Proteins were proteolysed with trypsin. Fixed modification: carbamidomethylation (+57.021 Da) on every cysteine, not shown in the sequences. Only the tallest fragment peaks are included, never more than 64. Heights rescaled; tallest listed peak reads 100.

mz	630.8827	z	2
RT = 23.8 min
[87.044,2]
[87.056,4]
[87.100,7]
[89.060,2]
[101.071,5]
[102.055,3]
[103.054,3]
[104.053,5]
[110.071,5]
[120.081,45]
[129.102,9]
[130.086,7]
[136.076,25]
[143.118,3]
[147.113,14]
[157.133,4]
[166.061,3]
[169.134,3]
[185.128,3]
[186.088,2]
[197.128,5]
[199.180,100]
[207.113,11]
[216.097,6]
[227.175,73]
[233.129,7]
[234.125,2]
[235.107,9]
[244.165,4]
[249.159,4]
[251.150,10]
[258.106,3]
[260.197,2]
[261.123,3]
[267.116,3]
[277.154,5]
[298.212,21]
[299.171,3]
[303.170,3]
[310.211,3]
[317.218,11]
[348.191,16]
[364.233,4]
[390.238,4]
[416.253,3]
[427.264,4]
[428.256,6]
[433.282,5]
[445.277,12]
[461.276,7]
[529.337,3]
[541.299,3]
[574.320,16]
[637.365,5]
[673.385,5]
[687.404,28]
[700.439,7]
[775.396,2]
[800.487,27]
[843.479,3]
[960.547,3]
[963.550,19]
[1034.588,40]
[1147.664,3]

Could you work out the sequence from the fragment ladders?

From precursor m/z 630.8827 and charge 2+, the neutral mass comes to 1259.751 Da.

y series, reading in from the C-terminus, initial value water plus a proton (19.018):
y1 147.113: +128.095 = K
y2 260.197: +113.084 = L/I
y3 317.218: +57.021 = G
y4 445.277: +128.059 = Q
y5 574.320: +129.043 = E
y6 687.404: +113.084 = L/I
y7 800.487: +113.083 = L/I
y8 963.550: +163.063 = Y
y9 1034.588: +71.038 = A
y10 1147.664: +113.076 = L/I
How far from the last y ion to MH+? 113.09 = L/I

The b ladder begins at 1.007 (a proton) and is read from the N-terminus:
b2 227.175: +226.168 = tentatively L/I + L/I
b3 298.212: +71.037 = A
b4 461.276: +163.064 = Y

Matched to LLAYLLEQGIK, 1259.749 Da calc. The mass differences alone cannot distinguish L from I.

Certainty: 0.99
Assignments: 101.07: Imm-Q, 102.06: Imm-E, 129.10: y1-H2O, 130.09: y1-NH3, 136.08: Imm-Y, 147.11: y1, 157.13: internal-LA-CO, 185.13: internal-LA, 186.09: internal-QG, 199.18: a2, 207.11: internal-AY-CO, 227.18: b2, 235.11: internal-AY, 249.16: internal-YL-CO, 258.11: internal-EQ, 260.20: y2, 277.15: internal-YL, 298.21: b3, 299.17: internal-QGI, 317.22: y3, 348.19: internal-LAY, 390.24: internal-YLL, 427.26: y4-H2O, 433.28: a4, 445.28: y4, 461.28: b4, 574.32: y5, 687.40: y6, 800.49: y7, 963.55: y8, 1034.59: y9, 1147.66: y10